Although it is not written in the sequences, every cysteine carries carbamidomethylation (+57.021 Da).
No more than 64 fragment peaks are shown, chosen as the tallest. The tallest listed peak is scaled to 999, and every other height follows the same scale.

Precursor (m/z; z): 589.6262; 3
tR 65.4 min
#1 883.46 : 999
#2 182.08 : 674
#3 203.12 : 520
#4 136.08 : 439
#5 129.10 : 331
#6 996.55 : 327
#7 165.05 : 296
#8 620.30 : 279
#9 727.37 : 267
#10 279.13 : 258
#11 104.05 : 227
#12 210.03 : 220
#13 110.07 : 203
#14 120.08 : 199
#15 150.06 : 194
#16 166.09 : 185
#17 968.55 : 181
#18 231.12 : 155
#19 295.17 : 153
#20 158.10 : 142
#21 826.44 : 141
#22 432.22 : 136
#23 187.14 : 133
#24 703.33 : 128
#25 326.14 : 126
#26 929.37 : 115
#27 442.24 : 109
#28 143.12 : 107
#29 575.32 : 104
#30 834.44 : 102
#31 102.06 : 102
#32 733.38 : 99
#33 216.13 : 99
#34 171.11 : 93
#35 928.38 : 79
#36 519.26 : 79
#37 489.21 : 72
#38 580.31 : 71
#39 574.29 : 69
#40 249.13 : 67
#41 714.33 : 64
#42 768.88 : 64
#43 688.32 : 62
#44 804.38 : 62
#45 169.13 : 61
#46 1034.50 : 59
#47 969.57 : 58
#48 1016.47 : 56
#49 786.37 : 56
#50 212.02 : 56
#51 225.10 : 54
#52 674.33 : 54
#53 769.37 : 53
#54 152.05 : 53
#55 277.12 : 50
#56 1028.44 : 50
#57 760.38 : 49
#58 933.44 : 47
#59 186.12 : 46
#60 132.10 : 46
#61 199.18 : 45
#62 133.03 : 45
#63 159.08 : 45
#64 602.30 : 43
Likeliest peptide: MVSKTGEAETITSHYL [0.99]
Elemental formula: C76H123N19O27S; Calculated monoisotopic mass: 1765.8557 Da; Precursor mass error: +0.6 ppm; Intensity explained: 30%; Cleavages seen: 8 of 15; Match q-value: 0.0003; Protein's organism: Homo sapiens; Observed mass: 1765.857 Da; Residues whose order the peaks leave open: M1-V2, S3-E9
Peak assignments:
imm. E	102.06
imm. M	104.05
imm. H	110.07
y1	132.10
imm. Y	136.08
a2	203.12
b2	231.12
y2	295.17
internal-TSH	326.14
y3	432.22
y4	519.26
y5-H2O	602.30
y5	620.30
y6	733.38
y14(2+)	768.88
y7	834.44
b9	933.44
b10-H2O	1016.47

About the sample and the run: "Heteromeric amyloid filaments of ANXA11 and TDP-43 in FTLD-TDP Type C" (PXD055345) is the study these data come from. Taxon: Homo sapiens. Protease used: chymotrypsin. Tandem mass spectra were obtained on Q Exactive Plus by means of HCD fragmentation.